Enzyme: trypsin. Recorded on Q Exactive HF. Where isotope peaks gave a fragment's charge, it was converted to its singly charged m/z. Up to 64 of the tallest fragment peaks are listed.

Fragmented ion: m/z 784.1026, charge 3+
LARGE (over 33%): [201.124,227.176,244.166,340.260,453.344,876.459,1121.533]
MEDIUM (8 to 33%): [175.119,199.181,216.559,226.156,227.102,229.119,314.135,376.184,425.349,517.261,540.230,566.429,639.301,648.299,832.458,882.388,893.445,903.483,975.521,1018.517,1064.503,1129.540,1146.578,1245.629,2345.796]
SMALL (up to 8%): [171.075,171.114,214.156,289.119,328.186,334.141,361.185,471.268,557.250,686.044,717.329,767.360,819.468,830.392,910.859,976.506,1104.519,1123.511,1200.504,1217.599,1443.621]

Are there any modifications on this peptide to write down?
None.

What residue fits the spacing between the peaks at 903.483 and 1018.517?
Gap of 115.034 observed, consistent with residue mass 115.027 for aspartate (D).

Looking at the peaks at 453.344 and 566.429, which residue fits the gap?
The separation is 113.085, consistent with leucine or isoleucine (L/I) at residue mass 113.084.

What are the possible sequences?
LLLLIPTDPEVQDALDNFVPK
Confidence: 99%
Other possibilities: none

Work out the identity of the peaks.
* 340.260 = b3+
* 244.166 = y2+
* 453.344 = b4+
* 227.176 = b2+
* 201.124 = int. EV-CO
* 229.119 = int. EV
* 199.181 = a2+
* 540.230 = int. PTDPE
* 314.135 = int. PTD
* 832.458 = y7+
* 566.429 = b5+
* 227.102 = int. PE
* 425.349 = a4+
* 639.301 = int. PTDPEV
* 1146.578 = y10+
* 1018.517 = y9+
* 226.156 = y2-H2O+
* 903.483 = y8+
* 361.185 = int. NFV

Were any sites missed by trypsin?
Missed cleavages: none.

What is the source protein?
Ubiquitin carboxyl-terminal hydrolase 24 (usp24, F1Q6K1), residues 1104 to 1124.

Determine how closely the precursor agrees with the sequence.
Calc. m/z 784.1017, error +1.2 ppm.

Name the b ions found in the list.
b2, b3, b4 and b5.